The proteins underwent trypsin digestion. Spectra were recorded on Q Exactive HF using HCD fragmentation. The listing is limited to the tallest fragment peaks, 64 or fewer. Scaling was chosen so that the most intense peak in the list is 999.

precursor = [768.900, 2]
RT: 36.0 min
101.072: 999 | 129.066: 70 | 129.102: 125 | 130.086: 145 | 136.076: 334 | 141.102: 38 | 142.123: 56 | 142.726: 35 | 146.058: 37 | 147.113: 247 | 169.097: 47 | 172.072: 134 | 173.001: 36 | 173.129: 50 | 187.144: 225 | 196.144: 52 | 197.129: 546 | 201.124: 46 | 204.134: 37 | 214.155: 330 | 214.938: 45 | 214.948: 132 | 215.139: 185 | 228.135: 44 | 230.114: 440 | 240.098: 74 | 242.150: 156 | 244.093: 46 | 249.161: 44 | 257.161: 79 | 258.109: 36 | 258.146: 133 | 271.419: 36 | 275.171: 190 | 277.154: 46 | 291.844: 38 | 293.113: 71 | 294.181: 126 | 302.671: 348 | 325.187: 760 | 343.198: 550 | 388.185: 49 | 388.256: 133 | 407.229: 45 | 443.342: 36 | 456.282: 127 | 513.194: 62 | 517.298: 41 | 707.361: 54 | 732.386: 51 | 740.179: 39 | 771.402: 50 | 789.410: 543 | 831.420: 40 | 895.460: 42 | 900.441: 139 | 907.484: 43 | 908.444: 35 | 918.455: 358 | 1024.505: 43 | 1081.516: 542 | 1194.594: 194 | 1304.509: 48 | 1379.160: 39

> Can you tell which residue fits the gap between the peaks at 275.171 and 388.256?
Observed 113.085, residue mass 113.084, matched to leucine or isoleucine (L/I).

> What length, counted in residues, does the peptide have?
13 residues.

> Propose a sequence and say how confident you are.
* ITQIYEGTNEIQK | confident

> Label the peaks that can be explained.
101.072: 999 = immonium Q | 129.066: 70 = unknown | 129.102: 125 = y1-H2O | 130.086: 145 = y1-NH3 | 136.076: 334 = immonium Y | 141.102: 38 = unknown | 142.123: 56 = unknown | 142.726: 35 = unknown | 146.058: 37 = unknown | 147.113: 247 = y1 | 169.097: 47 = unknown | 172.072: 134 = unknown | 173.001: 36 = unknown | 173.129: 50 = unknown | 187.144: 225 = a2 | 196.144: 52 = unknown | 197.129: 546 = b2-H2O | 201.124: 46 = unknown | 204.134: 37 = unknown | 214.155: 330 = int QI-CO | 214.938: 45 = unknown | 214.948: 132 = unknown | 215.139: 185 = b2 | 228.135: 44 = unknown | 230.114: 440 = int TQ | 240.098: 74 = unknown | 242.150: 156 = int QI | 244.093: 46 = int NE | 249.161: 44 = int IY-CO | 257.161: 79 = y2-H2O | 258.109: 36 = unknown | 258.146: 133 = y2-NH3 | 271.419: 36 = unknown | 275.171: 190 = y2 | 277.154: 46 = int IY | 291.844: 38 = unknown | 293.113: 71 = int YE | 294.181: 126 = unknown | 302.671: 348 = unknown | 325.187: 760 = b3-H2O | 343.198: 550 = b3 | 388.185: 49 = unknown | 388.256: 133 = y3 | 407.229: 45 = unknown | 443.342: 36 = unknown | 456.282: 127 = b4 | 513.194: 62 = unknown | 517.298: 41 = y4 | 707.361: 54 = unknown | 732.386: 51 = y6 | 740.179: 39 = unknown | 771.402: 50 = y7-H2O | 789.410: 543 = y7 | 831.420: 40 = unknown | 895.460: 42 = unknown | 900.441: 139 = y8-H2O | 907.484: 43 = unknown | 908.444: 35 = unknown | 918.455: 358 = y8 | 1024.505: 43 = unknown | 1081.516: 542 = y9 | 1194.594: 194 = y10 | 1304.509: 48 = unknown | 1379.160: 39 = unknown